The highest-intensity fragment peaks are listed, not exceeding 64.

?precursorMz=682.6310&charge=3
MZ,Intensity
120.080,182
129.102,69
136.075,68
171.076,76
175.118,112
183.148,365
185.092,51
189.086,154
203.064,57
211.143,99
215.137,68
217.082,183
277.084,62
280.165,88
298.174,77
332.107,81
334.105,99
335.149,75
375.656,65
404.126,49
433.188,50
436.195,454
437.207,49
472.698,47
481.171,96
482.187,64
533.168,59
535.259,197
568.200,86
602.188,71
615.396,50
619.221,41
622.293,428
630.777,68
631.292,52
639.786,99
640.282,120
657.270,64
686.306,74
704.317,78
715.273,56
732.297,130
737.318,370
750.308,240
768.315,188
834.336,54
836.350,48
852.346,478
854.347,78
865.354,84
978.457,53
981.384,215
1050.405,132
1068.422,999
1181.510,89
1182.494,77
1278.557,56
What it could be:
1) FGM(ox)ESLSPISEDDSVTC(cam)R, 0.99
Chemical formula: C83H132N22O34S2
Calculated mass: 2044.8718 Da
Mass error: -0.3 ppm
Backbone bonds with an ion: 13 of 17
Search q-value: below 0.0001
Protein match: Laminin-like protein epi-1 (epi-1, Q21313)
Residues: 196-213
Taxon: Caenorhabditis elegans
Order not fixed by the main ion series: F1-E4, L6-S7
Marked peaks: 1068.422: y9 | 852.346: y7 | 436.195: y3 | 622.293: y5 | 737.318: y6 | 183.148: internal PI-28 | 750.308: b7-18 | 981.384: y8 | 535.259: y4 | 768.315: b7 | 217.082: internal ES | 120.080: imm(F) | 189.086: internal ES-28 | 1050.405: y9-18 | 640.282: y11^2 isotope | 175.118: y1 | 334.105: internal GM(ox)E | 639.786: y11^2 | 211.143: internal PI | 481.171: b4 | 1181.510: y10 | 280.165: internal LSP-18 | 568.200: b5 | 865.354: b8 | 332.107: internal SED | 704.317: b7-64 | 298.174: internal LSP | 335.149: y2 | 630.777: y11-18^2 | 482.187: y8-18^2 | 657.270: internal PISEDD | 277.084: internal M(ox)E | 203.064: internal DS | 1278.557: y11 | 834.336: y7-18 | 978.457: b9 | 185.092: internal SP

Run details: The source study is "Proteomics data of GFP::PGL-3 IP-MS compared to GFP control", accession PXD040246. Sample: Caenorhabditis elegans. Recorded for this sample: material: embryos; treatment: heat stress (26 °C); extract: GFP-Trap immunoprecipitation. enzyme=trypsin. Measured on Orbitrap Exploris 480 (HCD).